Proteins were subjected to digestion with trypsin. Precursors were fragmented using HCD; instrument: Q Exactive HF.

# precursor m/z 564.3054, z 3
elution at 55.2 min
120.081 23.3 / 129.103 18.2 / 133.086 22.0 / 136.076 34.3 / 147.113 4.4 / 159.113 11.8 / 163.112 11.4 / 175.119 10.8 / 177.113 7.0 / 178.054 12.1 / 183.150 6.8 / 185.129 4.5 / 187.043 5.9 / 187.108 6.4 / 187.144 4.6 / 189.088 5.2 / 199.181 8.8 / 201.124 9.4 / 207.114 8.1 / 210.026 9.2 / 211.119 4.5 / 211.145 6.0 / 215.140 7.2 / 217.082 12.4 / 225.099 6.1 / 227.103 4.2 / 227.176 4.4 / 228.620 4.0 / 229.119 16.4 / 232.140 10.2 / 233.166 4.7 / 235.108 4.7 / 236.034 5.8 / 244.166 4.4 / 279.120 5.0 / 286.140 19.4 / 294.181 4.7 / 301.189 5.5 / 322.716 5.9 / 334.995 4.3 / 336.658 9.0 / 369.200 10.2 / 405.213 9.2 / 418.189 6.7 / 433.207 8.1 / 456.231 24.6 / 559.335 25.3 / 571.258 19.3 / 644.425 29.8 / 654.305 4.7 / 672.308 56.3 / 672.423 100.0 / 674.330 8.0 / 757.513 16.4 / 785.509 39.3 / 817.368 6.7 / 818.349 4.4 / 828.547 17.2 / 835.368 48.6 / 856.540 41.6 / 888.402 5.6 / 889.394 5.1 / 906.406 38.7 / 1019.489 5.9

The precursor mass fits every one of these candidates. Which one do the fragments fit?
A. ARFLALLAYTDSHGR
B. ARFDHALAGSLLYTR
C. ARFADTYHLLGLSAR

Best fit: A
b and y ions that find a matching peak: 16 for A, 1 for B and 1 for C.

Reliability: almost certain, 99%
Fragment ions:
* 672.42 = b6
* 672.31 = y6
* 835.37 = y7
* 856.54 = b8
* 785.51 = b7
* 906.41 = y8
* 136.08 = imm(Y)
* 644.43 = a6
* 559.34 = b5
* 456.23 = y4
* 120.08 = imm(F)
* 571.26 = y5
* 828.55 = a8
* 757.51 = a7
* 217.08 = int(TD)
* 175.12 = y1
* 369.20 = y3
* 232.14 = y2
* 336.66 = y6(2+)
* 199.18 = int(LL-CO)
* 207.11 = int(AY-CO)
* 817.37 = y7-H2O
* 418.19 = y7(2+)
* 225.10 = int(SH)
* 1019.49 = y9
* 888.40 = y8-H2O
* 189.09 = int(TD-CO)
* 235.11 = int(AY)
* 211.12 = b2-NH3
* 185.13 = int(LA)
* 818.35 = y7-NH3
* 227.18 = int(LL)
* 228.62 = y4(2+)